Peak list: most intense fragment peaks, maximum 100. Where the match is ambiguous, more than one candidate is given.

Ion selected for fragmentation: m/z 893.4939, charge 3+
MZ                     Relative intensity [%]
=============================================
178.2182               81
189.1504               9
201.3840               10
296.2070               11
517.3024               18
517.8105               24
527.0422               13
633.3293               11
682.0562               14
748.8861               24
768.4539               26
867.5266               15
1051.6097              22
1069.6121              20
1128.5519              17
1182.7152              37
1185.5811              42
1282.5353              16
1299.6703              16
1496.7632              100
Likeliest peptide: LK(gg)LGEIVTTIPTIGFNVETVEYK
Est. probability: 0.90
Precursor mass error: +0.8 ppm
Precursor neutral mass: 2677.460 Da
Peak assignments:
m/z 1128.5519: y9
m/z 1185.5811: y10
m/z 1496.7632: y13
m/z 748.8861: y13 2+
m/z 768.4539: b6
m/z 867.5266: b7
m/z 1069.6121: b9
m/z 1182.7152: b10
m/z 1051.6097: b9-H2O

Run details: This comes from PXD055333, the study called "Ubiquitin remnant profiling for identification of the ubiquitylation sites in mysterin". The sample under study is from Homo sapiens. The protease used was trypsin. Instrument: Orbitrap Fusion Lumos (fragmentation by HCD).